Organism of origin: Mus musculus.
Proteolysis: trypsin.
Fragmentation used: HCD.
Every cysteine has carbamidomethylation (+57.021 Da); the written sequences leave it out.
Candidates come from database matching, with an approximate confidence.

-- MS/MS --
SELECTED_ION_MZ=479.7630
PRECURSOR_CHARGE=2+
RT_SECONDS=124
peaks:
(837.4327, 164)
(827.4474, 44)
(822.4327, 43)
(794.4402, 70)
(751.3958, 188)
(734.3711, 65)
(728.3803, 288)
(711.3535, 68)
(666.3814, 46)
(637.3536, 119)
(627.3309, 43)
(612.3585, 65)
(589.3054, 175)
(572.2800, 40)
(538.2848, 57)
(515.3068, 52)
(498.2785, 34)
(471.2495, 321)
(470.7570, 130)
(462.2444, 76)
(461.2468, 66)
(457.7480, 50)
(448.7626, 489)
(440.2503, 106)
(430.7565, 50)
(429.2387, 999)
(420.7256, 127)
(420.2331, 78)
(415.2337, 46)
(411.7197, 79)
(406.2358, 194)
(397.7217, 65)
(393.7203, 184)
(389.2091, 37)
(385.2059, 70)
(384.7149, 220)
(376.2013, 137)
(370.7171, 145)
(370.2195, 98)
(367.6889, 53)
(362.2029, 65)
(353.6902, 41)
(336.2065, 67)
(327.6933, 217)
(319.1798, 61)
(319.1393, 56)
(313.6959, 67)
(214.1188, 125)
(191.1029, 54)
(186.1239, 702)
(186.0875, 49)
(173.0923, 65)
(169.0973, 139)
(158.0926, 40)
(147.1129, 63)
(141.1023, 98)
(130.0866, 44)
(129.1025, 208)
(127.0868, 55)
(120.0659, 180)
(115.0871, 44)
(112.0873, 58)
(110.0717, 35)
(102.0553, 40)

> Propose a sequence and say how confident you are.
NVRQRNAT (99%)

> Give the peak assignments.
120.0659,y1
191.1029,y2
461.2468,y4
589.3054,y5
214.1188,b2
370.2195,b3
498.2785,b4
327.6933,b5^2
384.7149,b6^2
420.2331,b7^2
102.0553,y1-H2O
173.0923,y2-H2O
572.2800,y5-NH3
728.3803,y6-NH3
827.4474,y7-NH3
637.3536,b5-NH3
319.1798,b5-NH3^2
751.3958,b6-NH3
376.2013,b6-NH3^2
822.4327,b7-NH3
411.7197,b7-NH3^2
186.1239,a2
470.7570,precursor-H2O^2
471.2495,precursor-NH3^2
158.0926,internal NA-CO
186.0875,internal NA
112.0873,Imm-R-NH3